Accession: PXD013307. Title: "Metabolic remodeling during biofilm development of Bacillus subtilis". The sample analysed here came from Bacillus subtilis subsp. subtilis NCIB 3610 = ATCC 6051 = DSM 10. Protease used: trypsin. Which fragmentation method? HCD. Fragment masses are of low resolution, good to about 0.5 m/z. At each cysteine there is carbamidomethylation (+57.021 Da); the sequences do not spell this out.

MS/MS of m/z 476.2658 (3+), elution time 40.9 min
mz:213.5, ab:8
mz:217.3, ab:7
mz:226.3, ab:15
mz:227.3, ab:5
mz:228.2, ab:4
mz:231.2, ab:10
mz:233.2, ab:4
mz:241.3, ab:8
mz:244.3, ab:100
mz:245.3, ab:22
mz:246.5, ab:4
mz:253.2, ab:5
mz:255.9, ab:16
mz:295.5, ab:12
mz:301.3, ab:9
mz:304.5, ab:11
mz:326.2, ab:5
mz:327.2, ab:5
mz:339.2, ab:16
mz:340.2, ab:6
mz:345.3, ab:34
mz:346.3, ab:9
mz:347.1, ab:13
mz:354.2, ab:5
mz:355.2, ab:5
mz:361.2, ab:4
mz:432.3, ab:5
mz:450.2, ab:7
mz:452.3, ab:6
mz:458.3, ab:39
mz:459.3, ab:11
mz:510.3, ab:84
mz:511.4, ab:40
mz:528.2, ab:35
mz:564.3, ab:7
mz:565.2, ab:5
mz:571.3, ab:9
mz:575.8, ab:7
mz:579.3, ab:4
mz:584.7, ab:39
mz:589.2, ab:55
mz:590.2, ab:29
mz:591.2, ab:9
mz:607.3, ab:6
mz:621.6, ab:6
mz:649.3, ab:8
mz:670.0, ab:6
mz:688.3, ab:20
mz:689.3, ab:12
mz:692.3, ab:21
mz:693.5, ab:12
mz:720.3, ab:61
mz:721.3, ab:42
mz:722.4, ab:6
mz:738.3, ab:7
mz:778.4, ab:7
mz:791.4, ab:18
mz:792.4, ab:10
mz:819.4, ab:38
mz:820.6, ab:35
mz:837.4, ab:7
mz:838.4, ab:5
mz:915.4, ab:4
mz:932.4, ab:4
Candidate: ANLNVHTIFLER 90%
Formula: C64H103N19O18; Theoretical neutral mass: 1425.7728 Da; Error: +1.9 ppm; Explained intensity: 9%; Observed mass: 1425.776 Da; Order taken from the database: A1-N2, L3-V5, T7-I8, F9-R12
Fragment annotation:
mz:213.5, ab:8, id:unassigned
mz:217.3, ab:7, id:unassigned
mz:226.3, ab:15, id:unassigned
mz:227.3, ab:5, id:unassigned
mz:228.2, ab:4, id:unassigned
mz:231.2, ab:10, id:unassigned
mz:233.2, ab:4, id:unassigned
mz:241.3, ab:8, id:unassigned
mz:244.3, ab:100, id:unassigned
mz:245.3, ab:22, id:unassigned
mz:246.5, ab:4, id:unassigned
mz:253.2, ab:5, id:unassigned
mz:255.9, ab:16, id:unassigned
mz:295.5, ab:12, id:unassigned
mz:301.3, ab:9, id:unassigned
mz:304.5, ab:11, id:unassigned
mz:326.2, ab:5, id:unassigned
mz:327.2, ab:5, id:unassigned
mz:339.2, ab:16, id:y(5)^2 or y(8)^3
mz:340.2, ab:6, id:unassigned
mz:345.3, ab:34, id:unassigned
mz:346.3, ab:9, id:unassigned
mz:347.1, ab:13, id:unassigned
mz:354.2, ab:5, id:unassigned
mz:355.2, ab:5, id:unassigned
mz:361.2, ab:4, id:unassigned
mz:432.3, ab:5, id:b(8)^2
mz:450.2, ab:7, id:unassigned
mz:452.3, ab:6, id:unassigned
mz:458.3, ab:39, id:y(7)^2
mz:459.3, ab:11, id:unassigned
mz:510.3, ab:84, id:unassigned
mz:511.4, ab:40, id:unassigned
mz:528.2, ab:35, id:unassigned
mz:564.3, ab:7, id:y(4)
mz:565.2, ab:5, id:unassigned
mz:571.3, ab:9, id:unassigned
mz:575.8, ab:7, id:unassigned
mz:579.3, ab:4, id:unassigned
mz:584.7, ab:39, id:unassigned
mz:589.2, ab:55, id:unassigned
mz:590.2, ab:29, id:unassigned
mz:591.2, ab:9, id:unassigned
mz:607.3, ab:6, id:unassigned
mz:621.6, ab:6, id:y(10)^2
mz:649.3, ab:8, id:b(6)
mz:670.0, ab:6, id:unassigned
mz:688.3, ab:20, id:unassigned
mz:689.3, ab:12, id:unassigned
mz:692.3, ab:21, id:unassigned
mz:693.5, ab:12, id:unassigned
mz:720.3, ab:61, id:unassigned
mz:721.3, ab:42, id:unassigned
mz:722.4, ab:6, id:unassigned
mz:738.3, ab:7, id:unassigned
mz:778.4, ab:7, id:y(6)
mz:791.4, ab:18, id:unassigned
mz:792.4, ab:10, id:unassigned
mz:819.4, ab:38, id:unassigned
mz:820.6, ab:35, id:unassigned
mz:837.4, ab:7, id:unassigned
mz:838.4, ab:5, id:unassigned
mz:915.4, ab:4, id:y(7)
mz:932.4, ab:4, id:unassigned